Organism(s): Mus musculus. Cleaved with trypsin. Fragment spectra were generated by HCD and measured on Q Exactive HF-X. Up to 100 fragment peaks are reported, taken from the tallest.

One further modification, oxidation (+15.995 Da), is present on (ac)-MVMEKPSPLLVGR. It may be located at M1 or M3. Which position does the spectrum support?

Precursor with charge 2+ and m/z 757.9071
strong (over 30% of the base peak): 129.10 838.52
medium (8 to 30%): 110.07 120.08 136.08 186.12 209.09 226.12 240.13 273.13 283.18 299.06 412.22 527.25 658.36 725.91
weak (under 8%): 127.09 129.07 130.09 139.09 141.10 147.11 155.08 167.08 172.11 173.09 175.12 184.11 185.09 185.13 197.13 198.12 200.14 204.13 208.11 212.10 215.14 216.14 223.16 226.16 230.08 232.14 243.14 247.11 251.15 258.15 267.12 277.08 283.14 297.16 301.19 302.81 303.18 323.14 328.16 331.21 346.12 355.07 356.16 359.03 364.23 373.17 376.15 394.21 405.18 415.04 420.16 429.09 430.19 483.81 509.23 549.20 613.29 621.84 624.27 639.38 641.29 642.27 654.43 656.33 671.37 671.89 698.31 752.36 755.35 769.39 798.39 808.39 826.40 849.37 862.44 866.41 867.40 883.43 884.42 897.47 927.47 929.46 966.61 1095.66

The ions b2 at 273.13, y11^2 at 621.84 and y12^2 at 671.37 fit M3 and not M1. The peptide is (ac)-MVM(ox)EKPSPLLVGR, with the modification on M3.

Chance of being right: 99%
Labelled peaks: {"y1": 175.12, "y2": 232.14, "y3": 331.21, "y6": 654.43, "y8": 838.52, "y9": 966.61, "y9^2": 483.81, "y10": 1095.66, "y11^2": 621.84, "y12^2": 671.37, "b2": 273.13, "b3": 420.16, "b4": 549.20, "b3-CH4SO": 356.16, "precursor-CH4SO^2": 725.91}